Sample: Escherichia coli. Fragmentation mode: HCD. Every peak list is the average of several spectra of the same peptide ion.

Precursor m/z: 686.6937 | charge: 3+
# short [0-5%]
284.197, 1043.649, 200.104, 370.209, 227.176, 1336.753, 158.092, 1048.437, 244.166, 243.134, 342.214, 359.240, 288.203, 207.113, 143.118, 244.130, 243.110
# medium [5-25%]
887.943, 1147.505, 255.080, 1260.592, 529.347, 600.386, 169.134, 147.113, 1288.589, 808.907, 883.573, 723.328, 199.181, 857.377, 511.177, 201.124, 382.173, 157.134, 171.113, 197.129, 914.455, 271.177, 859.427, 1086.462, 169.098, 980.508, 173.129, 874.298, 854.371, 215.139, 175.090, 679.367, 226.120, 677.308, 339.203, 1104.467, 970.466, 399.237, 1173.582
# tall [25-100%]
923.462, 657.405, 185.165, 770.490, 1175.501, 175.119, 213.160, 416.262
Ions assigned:
175.119 → y(1) +R
288.203 → y(2) +L
359.240 → y(3) +A
416.262 → y(4) +G
529.347 → y(5) +I
600.386 → y(6) +A
657.405 → y(7) +G
770.490 → y(8) +I
883.573 → y(9) +I
808.907 → y(16)++
859.427 → y(17)++ +T
887.943 → y(18)++ +G
923.462 → y(19)++ +A
213.160 → b(2) +VI
284.197 → b(3) +A
723.328 → b(8)
854.371 → b(9) +M
1104.467 → b(11) +YS
1175.501 → b(12) +A
1288.589 → b(13) +I
158.092 → y(1)-NH3
271.177 → y(2)-NH3
342.214 → y(3)-NH3
399.237 → y(4)-NH3
914.455 → y(19)-H2O++
1086.462 → b(11)-H2O
185.165 → a(2)
1147.505 → a(12)
1260.592 → a(13)
143.118 → int IG-CO
171.113 → int IG
199.181 → int II-CO
227.176 → int II
Assignment: VIAGTGSDMYSAIIGAIGALR with a sodium ion in place of a proton (+21.982 Da) (unlocalised)
Conf.: high, 99%
Not ruled out: -
From protein: 2-methylcitrate synthase (prpC, P31660)
Position in protein: 211-231
Protein's organism: Escherichia coli